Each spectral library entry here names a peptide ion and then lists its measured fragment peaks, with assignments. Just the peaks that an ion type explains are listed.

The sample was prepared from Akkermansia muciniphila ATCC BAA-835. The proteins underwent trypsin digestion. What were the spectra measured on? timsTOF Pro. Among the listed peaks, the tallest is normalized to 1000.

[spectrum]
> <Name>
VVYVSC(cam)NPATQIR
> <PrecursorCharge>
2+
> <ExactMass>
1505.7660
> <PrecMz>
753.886
# M/Z, I(rel), annotation
235.1432, 33, int. VY-CO
263.1381, 65, int. VY
350.1695, 80, int. YVS
362.2060, 637, b3
414.2359, 38, int. ATQI
416.2592, 103, y3
433.2795, 118, a4
461.2750, 164, b4
517.3083, 62, y4
548.3093, 92, b5
573.2894, 67, y10 2+
645.8090, 136, y11-H2O 2+
654.8180, 516, y11 2+
680.3452, 43, a6
685.3950, 1000, y6
690.3241, 78, b6-H2O
708.3373, 47, b6
799.4407, 225, y7
805.3561, 30, b7-NH3
822.3804, 52, b7
959.4700, 235, y8
1046.5027, 667, y9
1145.5668, 51, y10
1291.6030, 128, y11-NH3
1308.6365, 101, y11
1407.7003, 104, y12
1506.7670, 635, precursor
Estimated confidence: 99%